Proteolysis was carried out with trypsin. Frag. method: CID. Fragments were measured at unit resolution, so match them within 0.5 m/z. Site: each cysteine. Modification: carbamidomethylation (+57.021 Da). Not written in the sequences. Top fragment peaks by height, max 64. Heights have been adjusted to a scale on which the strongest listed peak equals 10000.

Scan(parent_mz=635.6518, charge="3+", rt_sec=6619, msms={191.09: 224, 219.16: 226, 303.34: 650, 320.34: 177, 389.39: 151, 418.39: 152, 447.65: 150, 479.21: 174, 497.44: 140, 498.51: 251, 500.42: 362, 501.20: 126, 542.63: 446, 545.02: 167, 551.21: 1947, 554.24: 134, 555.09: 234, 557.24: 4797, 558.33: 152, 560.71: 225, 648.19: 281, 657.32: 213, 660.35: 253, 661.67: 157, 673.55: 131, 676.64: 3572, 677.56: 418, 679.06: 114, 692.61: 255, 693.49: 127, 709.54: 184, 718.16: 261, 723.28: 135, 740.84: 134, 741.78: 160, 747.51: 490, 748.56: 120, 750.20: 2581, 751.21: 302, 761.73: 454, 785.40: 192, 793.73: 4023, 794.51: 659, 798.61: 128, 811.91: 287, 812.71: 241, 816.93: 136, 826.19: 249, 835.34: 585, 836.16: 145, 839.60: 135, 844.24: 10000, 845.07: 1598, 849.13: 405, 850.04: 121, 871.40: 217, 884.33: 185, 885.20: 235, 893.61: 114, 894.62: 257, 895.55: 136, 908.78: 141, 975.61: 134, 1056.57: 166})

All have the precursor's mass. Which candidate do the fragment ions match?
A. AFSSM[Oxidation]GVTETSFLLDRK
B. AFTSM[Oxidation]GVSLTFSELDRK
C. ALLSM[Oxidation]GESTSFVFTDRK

Option B.

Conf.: 99%
Marked peaks: {"191.09": "a2+", "219.16": "b2+", "303.34": "y2+", "498.51": "y8++", "555.09": "y9++", "557.24": "y15-H2O+++", "648.19": "y11++", "660.35": "y5+", "676.64": "y12++", "747.51": "y6+", "748.56": "y6+ 13C", "750.20": "y13++", "793.73": "y14++", "844.24": "y15++", "894.62": "y7+", "895.55": "y7+ 13C"}